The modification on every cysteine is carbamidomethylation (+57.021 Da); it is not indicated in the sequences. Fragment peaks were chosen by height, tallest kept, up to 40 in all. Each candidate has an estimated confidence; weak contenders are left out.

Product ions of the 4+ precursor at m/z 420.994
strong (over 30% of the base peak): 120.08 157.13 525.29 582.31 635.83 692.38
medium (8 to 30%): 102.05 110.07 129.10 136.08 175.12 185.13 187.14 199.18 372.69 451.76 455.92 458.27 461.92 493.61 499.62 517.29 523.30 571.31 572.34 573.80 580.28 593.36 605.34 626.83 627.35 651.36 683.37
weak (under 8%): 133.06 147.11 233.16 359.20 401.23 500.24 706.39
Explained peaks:
ion	m/z
y1	175.12
y3	359.20
y4	458.27
y5	605.34
y6	706.39
y10^2	571.31
y11^2	635.83
y12^2	692.38
y12^3	461.92
y13^3	499.62
y14^3	523.30
b2	185.13
y11-H2O^2	626.83
y12-H2O^2	683.37
b6-H2O	593.36
a2	157.13
Imm-E	102.05
Imm-H	110.07
Imm-F	120.08
Candidate peptides: {"LAILEARAHTFVSPR": "99%"}
Modifications: none | Elemental formula: C76H125N23O20 | Theoretical neutral mass: 1679.9471 Da | Intensity explained: 60% | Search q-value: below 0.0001 | Precursor neutral mass: 1679.947 Da | Order not fixed by the main ion series: A6-H9, S13-P14

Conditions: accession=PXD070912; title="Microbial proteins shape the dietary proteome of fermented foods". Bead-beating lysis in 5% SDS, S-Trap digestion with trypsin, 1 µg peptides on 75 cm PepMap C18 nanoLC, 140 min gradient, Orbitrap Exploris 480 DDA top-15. Conditions of this sample: material: tempeh; extract: SDS lysate, S-Trap tryptic peptides. Peptides were produced with trypsin as the protease. Setup: Orbitrap Exploris 480, HCD.